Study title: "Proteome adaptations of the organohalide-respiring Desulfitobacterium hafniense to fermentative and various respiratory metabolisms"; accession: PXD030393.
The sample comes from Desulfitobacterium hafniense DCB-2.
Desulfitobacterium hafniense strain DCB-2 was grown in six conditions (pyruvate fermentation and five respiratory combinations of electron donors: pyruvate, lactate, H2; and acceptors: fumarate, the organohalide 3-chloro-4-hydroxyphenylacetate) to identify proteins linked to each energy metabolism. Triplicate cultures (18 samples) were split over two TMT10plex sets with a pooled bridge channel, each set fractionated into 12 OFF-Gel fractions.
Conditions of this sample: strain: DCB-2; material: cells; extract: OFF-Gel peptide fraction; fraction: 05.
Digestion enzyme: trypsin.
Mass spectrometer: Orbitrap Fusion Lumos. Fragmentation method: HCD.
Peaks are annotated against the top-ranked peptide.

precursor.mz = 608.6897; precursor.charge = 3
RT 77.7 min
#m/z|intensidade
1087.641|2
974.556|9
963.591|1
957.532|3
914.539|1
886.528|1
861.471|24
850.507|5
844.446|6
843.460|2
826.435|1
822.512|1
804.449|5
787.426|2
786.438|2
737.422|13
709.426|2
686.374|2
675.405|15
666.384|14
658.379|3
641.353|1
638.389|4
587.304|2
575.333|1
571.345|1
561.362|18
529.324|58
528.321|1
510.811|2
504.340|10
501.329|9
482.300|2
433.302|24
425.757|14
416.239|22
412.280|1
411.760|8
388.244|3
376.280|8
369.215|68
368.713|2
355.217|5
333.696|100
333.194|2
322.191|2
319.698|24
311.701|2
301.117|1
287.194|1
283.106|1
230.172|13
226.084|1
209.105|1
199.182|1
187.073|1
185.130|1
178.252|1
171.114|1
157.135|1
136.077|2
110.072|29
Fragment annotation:
376.280 y_1
433.302 y_2
504.340 y_3
561.362 y_4
675.405 y_5
804.449 y_6
861.471 y_7
974.556 y_8
1087.641 y_9
287.194 b_1
416.239 b_2
529.324 b_3
666.384 b_4
333.696 b_4^2
737.422 b_5
369.215 b_5^2
850.507 b_6
425.757 b_6^2
963.591 b_7
482.300 b_7^2
510.811 b_8^2
575.333 b_9^2
658.379 y_5-NH3
786.438 y_6-H2O
787.426 y_6-NH3
843.460 y_7-H2O
844.446 y_7-NH3
957.532 y_8-NH3
388.244 a_2
501.329 a_3
638.389 a_4
709.426 a_5
822.512 a_6
157.135 internal AL-CO
171.114 internal LG
185.130 internal AL
187.073 internal GE
209.105 internal HA
283.106 internal GEN-H2O
301.117 internal GEN
322.191 internal IHA
110.072 imm(H)
230.172 cleaved tag
Best match: (tmt)-GEIHALLGENGAGK(tmt)
Certainty: 99%
Modified residues: a TMT 6/10/11-plex tag on the N-terminus and a TMT 6/10/11-plex tag on K14
Calculated monoisotopic mass: 1823.0307 Da
Precursor mass error: +9.1 ppm
Protein's organism: Desulfitobacterium hafniense
Order not fixed by the main ion series: none